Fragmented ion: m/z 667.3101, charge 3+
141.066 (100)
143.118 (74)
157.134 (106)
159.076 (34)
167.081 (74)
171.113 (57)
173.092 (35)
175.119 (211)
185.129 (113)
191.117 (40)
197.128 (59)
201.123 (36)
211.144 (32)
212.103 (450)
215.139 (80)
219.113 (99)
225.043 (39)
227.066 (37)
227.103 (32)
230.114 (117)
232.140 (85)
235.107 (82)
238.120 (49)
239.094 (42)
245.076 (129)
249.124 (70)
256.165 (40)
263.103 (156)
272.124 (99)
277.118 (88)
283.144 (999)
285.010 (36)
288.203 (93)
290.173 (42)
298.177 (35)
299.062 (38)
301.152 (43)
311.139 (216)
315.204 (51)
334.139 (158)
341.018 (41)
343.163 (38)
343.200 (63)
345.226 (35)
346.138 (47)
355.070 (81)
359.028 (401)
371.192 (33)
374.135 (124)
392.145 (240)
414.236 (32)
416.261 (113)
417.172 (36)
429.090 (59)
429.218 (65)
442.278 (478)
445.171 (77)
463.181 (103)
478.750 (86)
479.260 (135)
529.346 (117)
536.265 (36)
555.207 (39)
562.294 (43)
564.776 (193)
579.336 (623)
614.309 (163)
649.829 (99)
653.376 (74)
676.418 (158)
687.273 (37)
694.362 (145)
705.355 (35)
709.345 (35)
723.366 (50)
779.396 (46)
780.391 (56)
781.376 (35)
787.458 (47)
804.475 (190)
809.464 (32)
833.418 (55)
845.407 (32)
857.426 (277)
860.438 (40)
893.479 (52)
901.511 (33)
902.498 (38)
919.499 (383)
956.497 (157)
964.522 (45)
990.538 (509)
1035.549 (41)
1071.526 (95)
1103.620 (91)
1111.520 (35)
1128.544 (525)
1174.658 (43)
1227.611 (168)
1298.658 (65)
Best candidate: YFEDFAVGDVYDHPLGR 99%
Modified residues: none
Calculated monoisotopic mass: 1998.9112 Da
Precursor error: -1.4 ppm
Backbone bonds with an ion: 14 of 16
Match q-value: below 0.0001
Protein: Transcriptional regulator (FRAAL3417, Q0RK97)
Stretches of unproven order: Y1-F2, E3-D4
Peak labels:
mz,ion
143.118,int(AV-CO)
171.113,int(AV)
175.119,y1
191.117,int(FA-CO)
211.144,int(PL)
219.113,int(FA)
227.066,int(ED-H2O)
232.140,y2
235.107,int(DF-CO)
245.076,int(ED)
249.124,int(FE-CO)
263.103,int(DF)
272.124,int(VGD)
277.118,int(FE)
283.144,a2
290.173,y5++
311.139,b2
334.139,int(DFA)
343.163,int(AVGD)
345.226,y3
371.192,int(VGDV)
374.135,int(FED-H2O)
392.145,int(FED)
429.218,y7++
442.278,y4
463.181,int(EDFA)
478.750,y8++
536.265,y9++
555.207,b4
564.776,y10++
579.336,y5
614.309,y11++
649.829,y12++
694.362,y6
723.366,y13++
845.407,y15++
857.426,y7
956.497,y8
1071.526,y9
1111.520,y10-NH3
1128.544,y10
1227.611,y11
1298.658,y12
Likely also present: SLPDLGVPNLGPR/2 at m/z 667.88, with b2 201.123, b3 298.177, y6 653.376, y8 809.464, b9 893.479

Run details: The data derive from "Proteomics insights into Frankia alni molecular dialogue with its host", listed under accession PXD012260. This sample is of Frankia alni ACN14a origin. The sample: strain: ACN14a. The protease used was trypsin. The spectra were recorded on Q Exactive.